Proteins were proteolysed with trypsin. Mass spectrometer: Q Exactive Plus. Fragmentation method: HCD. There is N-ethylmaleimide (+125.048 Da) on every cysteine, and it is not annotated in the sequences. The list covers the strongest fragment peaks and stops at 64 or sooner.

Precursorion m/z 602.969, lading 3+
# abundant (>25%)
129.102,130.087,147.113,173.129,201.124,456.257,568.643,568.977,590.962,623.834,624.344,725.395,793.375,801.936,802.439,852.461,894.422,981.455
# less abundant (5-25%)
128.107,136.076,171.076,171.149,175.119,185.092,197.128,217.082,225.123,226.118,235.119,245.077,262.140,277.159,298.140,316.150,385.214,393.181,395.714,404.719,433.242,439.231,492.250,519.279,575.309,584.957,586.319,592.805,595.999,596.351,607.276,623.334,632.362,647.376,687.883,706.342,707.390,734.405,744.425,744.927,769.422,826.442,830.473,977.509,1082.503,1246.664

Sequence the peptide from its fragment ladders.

A precursor at m/z 602.969 with charge 3+ means a neutral mass of 1805.885 Da.

y-ion series, C-terminus onward, starting at 19.018 (water plus a proton):
y1 147.113: +128.095 = K
y2 262.140: +115.027 = D
y3 393.181: +131.041 = M
y4 492.250: +99.069 = V
y5 607.276: +115.026 = D
y6 706.342: +99.066 = V
y7 793.375: +87.033 = S
y8 894.422: +101.047 = T
y9 981.455: +87.033 = S
y10 1082.503: +101.048 = T
Interval from the last y ion to the full peptide (MH+): 724.39 = a gap, not read here

b-ion series, N-terminus onward, starting at 1.007 (a proton):
b? 456.257: +455.250 = a gap, not read here
b? 624.344: +168.087 = a gap that fits A + P (order open)
b? 725.395: +101.051 = T
b? 826.442: +101.047 = T

Putting the steps together: <gap 455.250><gap 168.087>TTSTSVDVMDK. This is not a full sequence.

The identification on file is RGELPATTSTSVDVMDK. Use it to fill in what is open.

- RGEL: calculated 455.249, observed 455.250
- PA: calculated 168.090, observed 168.087
Its calculated mass is 1805.883 Da, and the precursor gives 1805.885.

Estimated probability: 99%
Fragment matches:
- y1-18, 129.10
- y1-17, 130.09
- y1, 147.11
- y2, 262.14
- b5^2+, 277.16
- y3, 393.18
- b8-18^2+, 404.72
- b4-17, 439.23
- b4, 456.26
- y4, 492.25
- a6, 596.35
- y5, 607.28
- b6, 624.34
- y6, 706.34
- b7-18, 707.39
- b7, 725.40
- y7, 793.38
- b8, 826.44
- y8, 894.42
- y9, 981.46
- y10, 1082.50